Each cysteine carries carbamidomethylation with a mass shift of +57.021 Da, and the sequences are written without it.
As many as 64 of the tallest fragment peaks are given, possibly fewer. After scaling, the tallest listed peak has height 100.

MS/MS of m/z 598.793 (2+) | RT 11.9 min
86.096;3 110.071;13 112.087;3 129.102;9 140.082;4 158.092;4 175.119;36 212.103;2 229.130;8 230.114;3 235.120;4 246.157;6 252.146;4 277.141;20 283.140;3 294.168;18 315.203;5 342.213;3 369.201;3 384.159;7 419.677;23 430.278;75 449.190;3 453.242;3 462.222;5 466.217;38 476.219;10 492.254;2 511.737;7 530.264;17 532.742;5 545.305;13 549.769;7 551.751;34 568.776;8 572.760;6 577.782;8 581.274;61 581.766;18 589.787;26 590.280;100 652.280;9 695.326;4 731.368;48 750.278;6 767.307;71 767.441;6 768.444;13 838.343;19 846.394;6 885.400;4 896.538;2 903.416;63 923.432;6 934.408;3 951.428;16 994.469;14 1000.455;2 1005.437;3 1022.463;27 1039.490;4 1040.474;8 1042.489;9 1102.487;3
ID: HRGDGEDALAR
Assignment confidence: 0.99
Mods: none
Elemental formula: C47H77N19O18
Calculated monoisotopic mass: 1195.5694 Da
Source protein: DnaJ domain-containing protein (TGME49_232050, A0A125YZM0)
Stretches of unproven order: G5-E6
Fragment assignments:
m/z 175.119: y1
m/z 246.157: y2
m/z 430.278: y4
m/z 545.305: y5
m/z 731.368: y7
m/z 846.394: y8
m/z 903.416: y9
m/z 530.264: y10^2+
m/z 294.168: b2
m/z 466.217: b4
m/z 652.280: b6
m/z 767.307: b7
m/z 384.159: b7^2+
m/z 838.343: b8
m/z 419.677: b8^2+
m/z 951.428: b9
m/z 476.219: b9^2+
m/z 1022.463: b10
m/z 511.737: b10^2+
m/z 158.092: y1-NH3
m/z 229.130: y2-NH3
m/z 342.213: y3-NH3
m/z 885.400: y9-H2O
m/z 1042.489: y10-NH3
m/z 277.141: b2-NH3
m/z 449.190: b4-NH3
m/z 750.278: b7-NH3
m/z 934.408: b9-NH3
m/z 1005.437: b10-NH3
m/z 923.432: a9
m/z 994.469: a10
m/z 589.787: p-H2O^2+
m/z 590.280: p-NH3^2+
m/z 86.096: imm. L/I
m/z 110.071: imm. H
m/z 112.087: imm. R-NH3

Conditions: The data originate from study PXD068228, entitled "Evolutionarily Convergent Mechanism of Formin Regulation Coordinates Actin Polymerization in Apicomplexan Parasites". This one is from Toxoplasma gondii ME49. Sample details: strain: ME49; extract: in-gel tryptic digest. The protein sample was treated with trypsin for digestion. Data were collected on Orbitrap Eclipse.